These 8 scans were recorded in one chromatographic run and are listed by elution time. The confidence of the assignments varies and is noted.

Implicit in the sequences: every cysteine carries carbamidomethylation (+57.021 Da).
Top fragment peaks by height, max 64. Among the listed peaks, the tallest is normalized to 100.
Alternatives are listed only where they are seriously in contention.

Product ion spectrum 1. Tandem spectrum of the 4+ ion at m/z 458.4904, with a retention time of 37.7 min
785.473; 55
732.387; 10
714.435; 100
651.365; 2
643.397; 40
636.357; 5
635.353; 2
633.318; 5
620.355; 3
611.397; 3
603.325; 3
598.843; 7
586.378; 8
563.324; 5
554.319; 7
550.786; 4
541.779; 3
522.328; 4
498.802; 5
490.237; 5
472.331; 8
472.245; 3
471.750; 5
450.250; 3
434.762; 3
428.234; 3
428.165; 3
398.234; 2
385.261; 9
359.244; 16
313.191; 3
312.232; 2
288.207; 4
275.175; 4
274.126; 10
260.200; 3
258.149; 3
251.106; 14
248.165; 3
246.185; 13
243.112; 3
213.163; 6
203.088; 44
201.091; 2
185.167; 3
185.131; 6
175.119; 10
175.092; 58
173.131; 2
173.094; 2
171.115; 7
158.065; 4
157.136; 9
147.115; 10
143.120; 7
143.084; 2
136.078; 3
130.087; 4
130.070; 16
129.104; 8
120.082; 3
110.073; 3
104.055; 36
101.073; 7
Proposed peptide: KMTELQGTSGFEHPIR
Chance of being right: 0.90
PTMs: none
Explained intensity: 15%
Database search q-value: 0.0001
Protein's organism: Carnobacterium maltaromaticum
Matched peaks: 101.073 -> imm Q, 104.055 -> imm M, 110.073 -> imm H, 120.082 -> imm F, 175.119 -> y1, 288.207 -> y2, 385.261 -> y3, 428.234 -> y7 2+, 471.750 -> y8 2+, 490.237 -> b4, 541.779 -> y10-H2O 2+, 550.786 -> y10 2+, 603.325 -> b5, 651.365 -> y5

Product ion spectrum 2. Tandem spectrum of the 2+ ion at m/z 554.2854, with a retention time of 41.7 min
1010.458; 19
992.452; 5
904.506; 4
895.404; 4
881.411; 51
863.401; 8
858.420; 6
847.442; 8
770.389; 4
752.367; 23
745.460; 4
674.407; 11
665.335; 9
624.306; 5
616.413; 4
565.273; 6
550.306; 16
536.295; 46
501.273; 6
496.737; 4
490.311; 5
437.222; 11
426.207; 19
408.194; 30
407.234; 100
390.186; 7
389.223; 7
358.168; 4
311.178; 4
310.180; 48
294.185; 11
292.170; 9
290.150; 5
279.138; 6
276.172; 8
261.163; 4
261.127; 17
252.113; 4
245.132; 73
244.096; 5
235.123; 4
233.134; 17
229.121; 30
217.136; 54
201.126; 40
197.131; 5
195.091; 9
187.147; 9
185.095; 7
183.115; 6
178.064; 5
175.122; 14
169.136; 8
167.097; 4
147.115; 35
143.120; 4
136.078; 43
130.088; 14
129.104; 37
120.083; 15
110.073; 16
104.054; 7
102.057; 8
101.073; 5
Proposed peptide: M[Oxidation]LNENPFVK
Chance of being right: 0.85
PTMs: oxidation on M1
Explained intensity: 12%
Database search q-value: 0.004
Protein's organism: Carnobacterium maltaromaticum
Matched peaks: 104.054 -> imm M, 120.083 -> imm F, 130.088 -> y1-NH3, 147.115 -> y1, 233.134 -> a2, 261.127 -> b2, 490.311 -> y4, 847.442 -> y7

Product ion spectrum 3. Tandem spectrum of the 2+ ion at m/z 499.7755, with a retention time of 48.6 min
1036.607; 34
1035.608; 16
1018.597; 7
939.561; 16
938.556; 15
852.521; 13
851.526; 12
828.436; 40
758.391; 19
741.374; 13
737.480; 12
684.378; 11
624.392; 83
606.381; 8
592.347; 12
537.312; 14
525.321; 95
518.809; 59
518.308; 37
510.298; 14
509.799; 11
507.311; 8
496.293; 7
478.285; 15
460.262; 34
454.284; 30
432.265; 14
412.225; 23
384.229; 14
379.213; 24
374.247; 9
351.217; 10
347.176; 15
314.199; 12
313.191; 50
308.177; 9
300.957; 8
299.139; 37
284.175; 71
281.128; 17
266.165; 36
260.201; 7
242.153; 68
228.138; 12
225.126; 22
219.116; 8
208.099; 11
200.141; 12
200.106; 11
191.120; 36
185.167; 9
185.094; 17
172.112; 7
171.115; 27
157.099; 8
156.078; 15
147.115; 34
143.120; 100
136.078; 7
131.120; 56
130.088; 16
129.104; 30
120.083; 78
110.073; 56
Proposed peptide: GLGSFYNLK
Chance of being right: 0.99
PTMs: none
Explained intensity: 24%
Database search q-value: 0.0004
Protein's organism: Carnobacterium maltaromaticum
Matched peaks: 120.083 -> imm F, 129.104 -> y1-H2O, 130.088 -> y1-NH3, 136.078 -> imm Y, 143.120 -> a2, 147.115 -> y1, 171.115 -> b2, 200.141 -> a3, 228.138 -> b3, 260.201 -> y2, 374.247 -> y3, 537.312 -> y4, 684.378 -> y5, 828.436 -> y7
Likely interfering peptide: IQAFPSNIVAGIHK (3+, m/z 498.96): 242.153 -> b2, 284.175 -> y2, 313.191 -> b3, 454.284 -> y4, 460.262 -> b4, 525.321 -> y5, 624.392 -> y6, 737.480 -> y7, 758.391 -> b7, 851.526 -> y8, 938.556 -> y9, 1035.608 -> y10

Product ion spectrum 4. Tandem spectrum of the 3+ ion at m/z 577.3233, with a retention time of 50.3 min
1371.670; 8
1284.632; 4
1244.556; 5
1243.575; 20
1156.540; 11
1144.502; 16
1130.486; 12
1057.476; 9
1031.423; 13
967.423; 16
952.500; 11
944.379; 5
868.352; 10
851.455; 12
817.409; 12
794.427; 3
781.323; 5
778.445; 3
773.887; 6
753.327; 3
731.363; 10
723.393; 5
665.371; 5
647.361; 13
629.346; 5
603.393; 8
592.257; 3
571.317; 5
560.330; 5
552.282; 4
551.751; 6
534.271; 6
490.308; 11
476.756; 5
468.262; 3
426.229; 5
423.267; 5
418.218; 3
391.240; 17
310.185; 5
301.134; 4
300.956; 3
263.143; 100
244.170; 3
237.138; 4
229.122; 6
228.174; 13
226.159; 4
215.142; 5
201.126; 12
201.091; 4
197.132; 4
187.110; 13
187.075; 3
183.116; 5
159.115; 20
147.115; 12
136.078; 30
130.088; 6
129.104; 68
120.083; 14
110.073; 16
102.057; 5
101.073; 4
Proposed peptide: EVVHSILTGAYHYLK
Chance of being right: 0.99
PTMs: none
Explained intensity: 37%
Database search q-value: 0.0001
Protein's organism: Carnobacterium maltaromaticum
Matched peaks: 102.057 -> a1, 110.073 -> imm H, 129.104 -> y1-H2O, 130.088 -> y1-NH3, 136.078 -> imm Y, 147.115 -> y1, 201.126 -> a2, 229.122 -> b2, 310.185 -> b3-H2O, 423.267 -> y3, 426.229 -> y7 2+, 468.262 -> y12 3+, 476.756 -> y8 2+, 534.271 -> b5-H2O, 552.282 -> b5, 560.330 -> y4, 571.317 -> precursor-H2O 3+, 647.361 -> b6-H2O, 665.371 -> b6, 723.393 -> y5, 778.445 -> b7, 794.427 -> y6, 851.455 -> y7, 952.500 -> y8

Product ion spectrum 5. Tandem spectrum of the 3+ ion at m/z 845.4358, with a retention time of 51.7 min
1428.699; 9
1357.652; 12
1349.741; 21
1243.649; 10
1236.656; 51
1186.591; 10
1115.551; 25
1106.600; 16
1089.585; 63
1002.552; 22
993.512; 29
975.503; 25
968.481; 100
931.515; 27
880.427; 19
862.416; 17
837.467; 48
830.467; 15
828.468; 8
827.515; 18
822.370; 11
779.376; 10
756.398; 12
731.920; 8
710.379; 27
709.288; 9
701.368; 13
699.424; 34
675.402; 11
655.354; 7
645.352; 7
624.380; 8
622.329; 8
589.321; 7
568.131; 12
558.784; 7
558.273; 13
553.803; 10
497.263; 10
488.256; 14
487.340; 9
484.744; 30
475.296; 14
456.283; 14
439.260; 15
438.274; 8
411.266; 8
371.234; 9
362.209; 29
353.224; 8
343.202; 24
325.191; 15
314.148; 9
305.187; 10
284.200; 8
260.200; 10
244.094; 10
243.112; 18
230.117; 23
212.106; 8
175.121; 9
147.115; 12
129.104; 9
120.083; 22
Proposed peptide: ENIHDGLTIIAGNAFPDTHEEIK
Chance of being right: 0.99
PTMs: none
Explained intensity: 47%
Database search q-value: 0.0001
Protein's organism: Carnobacterium maltaromaticum
Matched peaks: 120.083 -> imm F, 129.104 -> y1-H2O, 147.115 -> y1, 243.112 -> internal AGN, 244.094 -> b2, 260.200 -> y2, 314.148 -> internal AGNA, 371.234 -> y3-H2O, 484.744 -> y8 2+, 488.256 -> b9-H2O 2+, 497.263 -> b9 2+, 553.803 -> b10 2+, 558.273 -> y9 2+, 589.321 -> b11 2+, 655.354 -> y5, 701.368 -> b14-H2O 2+, 709.288 -> internal PDTHEE, 710.379 -> b14 2+, 756.398 -> y6, 779.376 -> b7, 862.416 -> b8-H2O, 880.427 -> b8, 968.481 -> y8, 975.503 -> b9-H2O, 993.512 -> b9, 1106.600 -> b10, 1115.551 -> y9, 1186.591 -> y10, 1357.652 -> y12, 1428.699 -> y13

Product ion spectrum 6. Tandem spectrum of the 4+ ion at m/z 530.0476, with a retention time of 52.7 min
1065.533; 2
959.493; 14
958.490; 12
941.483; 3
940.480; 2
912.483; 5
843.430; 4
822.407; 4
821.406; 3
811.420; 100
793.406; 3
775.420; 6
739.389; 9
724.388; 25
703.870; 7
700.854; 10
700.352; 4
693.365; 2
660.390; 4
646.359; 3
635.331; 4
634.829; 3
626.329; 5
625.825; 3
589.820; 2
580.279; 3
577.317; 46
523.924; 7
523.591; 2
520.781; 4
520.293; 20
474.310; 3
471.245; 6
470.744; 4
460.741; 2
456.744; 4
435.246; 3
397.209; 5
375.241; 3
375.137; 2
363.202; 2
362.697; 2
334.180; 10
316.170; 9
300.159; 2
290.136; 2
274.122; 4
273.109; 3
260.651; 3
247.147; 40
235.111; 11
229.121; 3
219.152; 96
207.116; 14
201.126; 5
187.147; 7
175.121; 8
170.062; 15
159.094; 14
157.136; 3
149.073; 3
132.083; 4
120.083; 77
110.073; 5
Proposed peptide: VEVGTHLGLDSLTAEALVHR
Chance of being right: 0.60
Matched peaks: 110.073 -> imm H, 175.121 -> y1, 201.126 -> a2, 229.121 -> b2, 397.209 -> b8 2+, 775.420 -> b8-H2O, 793.406 -> b8

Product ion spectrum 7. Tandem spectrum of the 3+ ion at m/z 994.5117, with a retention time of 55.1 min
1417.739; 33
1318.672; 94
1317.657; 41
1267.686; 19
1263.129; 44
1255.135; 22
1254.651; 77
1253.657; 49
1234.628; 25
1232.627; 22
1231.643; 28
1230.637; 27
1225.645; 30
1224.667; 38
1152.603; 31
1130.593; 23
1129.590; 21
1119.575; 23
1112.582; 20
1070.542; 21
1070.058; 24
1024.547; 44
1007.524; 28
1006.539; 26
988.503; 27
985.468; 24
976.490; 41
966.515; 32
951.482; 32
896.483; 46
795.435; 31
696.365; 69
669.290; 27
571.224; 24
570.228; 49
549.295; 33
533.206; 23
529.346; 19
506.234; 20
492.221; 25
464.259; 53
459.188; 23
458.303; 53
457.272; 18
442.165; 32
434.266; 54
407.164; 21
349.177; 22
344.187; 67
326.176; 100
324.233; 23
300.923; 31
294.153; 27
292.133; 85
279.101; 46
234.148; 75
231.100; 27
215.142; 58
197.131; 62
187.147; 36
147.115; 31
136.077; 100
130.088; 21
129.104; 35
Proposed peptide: LTELGTEVADKLDTNQTQQTVFDSLSK
Chance of being right: 0.90
PTMs: none
Explained intensity: 45%
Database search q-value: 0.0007
Protein's organism: Carnobacterium maltaromaticum
Matched peaks: 129.104 -> y1-H2O, 130.088 -> y1-NH3, 147.115 -> y1, 187.147 -> a2, 197.131 -> b2-H2O, 215.142 -> b2, 231.100 -> internal TE, 234.148 -> y2, 326.176 -> b3-H2O, 344.187 -> b3, 434.266 -> y4, 457.272 -> b4, 459.188 -> internal DTNQ, 549.295 -> y5, 696.365 -> y6, 795.435 -> y7, 896.483 -> y8, 988.503 -> precursor-H2O 3+, 1006.539 -> y9-H2O, 1007.524 -> y9-NH3, 1024.547 -> y9, 1119.575 -> y20 2+, 1152.603 -> y10, 1234.628 -> y22 2+, 1253.657 -> y11, 1263.129 -> y23 2+

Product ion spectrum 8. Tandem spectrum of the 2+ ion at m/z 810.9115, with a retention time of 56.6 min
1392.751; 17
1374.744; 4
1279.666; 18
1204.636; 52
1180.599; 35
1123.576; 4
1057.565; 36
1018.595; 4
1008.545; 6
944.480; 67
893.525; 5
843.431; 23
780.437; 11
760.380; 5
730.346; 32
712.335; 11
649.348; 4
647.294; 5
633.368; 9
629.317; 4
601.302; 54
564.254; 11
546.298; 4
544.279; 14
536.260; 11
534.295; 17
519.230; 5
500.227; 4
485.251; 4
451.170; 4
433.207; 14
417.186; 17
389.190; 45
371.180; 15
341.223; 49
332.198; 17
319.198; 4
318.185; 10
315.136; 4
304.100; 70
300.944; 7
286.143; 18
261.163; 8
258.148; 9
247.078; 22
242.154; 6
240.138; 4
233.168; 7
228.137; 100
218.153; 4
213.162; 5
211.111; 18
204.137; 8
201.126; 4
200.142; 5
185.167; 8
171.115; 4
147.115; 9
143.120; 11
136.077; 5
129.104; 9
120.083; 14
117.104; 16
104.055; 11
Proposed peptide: MDGIFITIEGPDGAGK
Chance of being right: 0.99
PTMs: none
Explained intensity: 59%
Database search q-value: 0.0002
Protein's organism: Carnobacterium maltaromaticum
Matched peaks: 104.055 -> imm M, 120.083 -> imm F, 129.104 -> y1-H2O, 143.120 -> internal GI-CO, 147.115 -> y1, 171.115 -> internal GI, 204.137 -> y2, 233.168 -> internal IF-CO, 247.078 -> b2, 258.148 -> y3-NH3, 261.163 -> internal IF, 286.143 -> internal DGI, 304.100 -> b3, 318.185 -> internal GIF, 332.198 -> y4, 389.190 -> a4, 417.186 -> b4, 536.260 -> a5, 544.279 -> y6, 564.254 -> b5, 601.302 -> y7, 712.335 -> y8-H2O, 730.346 -> y8, 760.380 -> b7-H2O, 843.431 -> y9, 944.480 -> y10, 1057.565 -> y11, 1204.636 -> y12, 1374.744 -> y14
Likely interfering peptide: VQLVGDDLFVTNTAK (2+, m/z 810.45): 218.153 -> y2, 228.137 -> b2, 341.223 -> b3, 534.295 -> y5, 633.368 -> y6, 780.437 -> y7, 893.525 -> y8, 1008.545 -> y9, 1123.576 -> y10, 1180.599 -> y11, 1279.666 -> y12, 1392.751 -> y13

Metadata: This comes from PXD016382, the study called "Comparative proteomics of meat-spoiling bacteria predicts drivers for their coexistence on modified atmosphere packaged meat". Sample details: material: bacterial cells; medium: meat simulation medium; time: exponential growth phase. Proteins were proteolysed with trypsin. MS instrument: Q Exactive HF-X | fragmentation: HCD.